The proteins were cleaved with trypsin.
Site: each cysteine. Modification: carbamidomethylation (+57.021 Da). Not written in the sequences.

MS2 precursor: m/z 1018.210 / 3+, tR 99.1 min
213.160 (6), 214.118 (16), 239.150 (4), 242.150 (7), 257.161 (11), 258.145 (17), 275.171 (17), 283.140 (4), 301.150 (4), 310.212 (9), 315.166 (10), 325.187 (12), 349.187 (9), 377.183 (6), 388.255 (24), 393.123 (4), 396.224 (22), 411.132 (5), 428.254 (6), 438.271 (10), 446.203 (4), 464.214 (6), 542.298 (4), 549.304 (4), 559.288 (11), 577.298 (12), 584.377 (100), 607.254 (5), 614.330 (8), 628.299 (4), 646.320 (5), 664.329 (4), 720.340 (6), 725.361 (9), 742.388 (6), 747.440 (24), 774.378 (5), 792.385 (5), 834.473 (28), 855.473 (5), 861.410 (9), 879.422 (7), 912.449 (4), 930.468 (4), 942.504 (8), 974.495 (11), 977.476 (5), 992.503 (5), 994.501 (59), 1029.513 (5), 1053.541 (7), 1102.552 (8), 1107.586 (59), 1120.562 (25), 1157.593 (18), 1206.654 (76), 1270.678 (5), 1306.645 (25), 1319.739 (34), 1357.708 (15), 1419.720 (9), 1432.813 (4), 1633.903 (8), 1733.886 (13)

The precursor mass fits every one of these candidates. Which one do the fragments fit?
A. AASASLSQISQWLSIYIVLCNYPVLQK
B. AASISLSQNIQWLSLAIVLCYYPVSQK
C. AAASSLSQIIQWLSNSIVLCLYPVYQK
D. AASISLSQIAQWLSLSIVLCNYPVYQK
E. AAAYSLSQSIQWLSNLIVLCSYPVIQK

Choice E (AAAYSLSQSIQWLSNLIVLCSYPVIQK).

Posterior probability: 0.99
Identified fragments: 213.160: int IV, 214.118: b3, 242.150: int IQ, 257.161: y2-H2O, 258.145: y2-NH3, 275.171: y2, 310.212: int PVI, 315.166: int LSN, 349.187: a4, 377.183: b4, 388.255: y3, 393.123: int CSY-H2O, 411.132: int CSY, 438.271: int PVIQ, 446.203: b5-H2O, 464.214: b5, 549.304: a6, 559.288: b6-H2O, 577.298: b6, 584.377: y5, 646.320: b7-H2O, 664.329: b7, 747.440: y6, 774.378: b8-H2O, 792.385: b8, 834.473: y7, 861.410: b9-H2O, 879.422: b9, 974.495: b10-H2O, 977.476: y8-NH3, 992.503: b10, 994.501: y8, 1102.552: b11-H2O, 1107.586: y9, 1120.562: b11, 1206.654: y10, 1306.645: b12, 1319.739: y11, 1419.720: b13, 1432.813: y12, 1633.903: y14, 1733.886: b16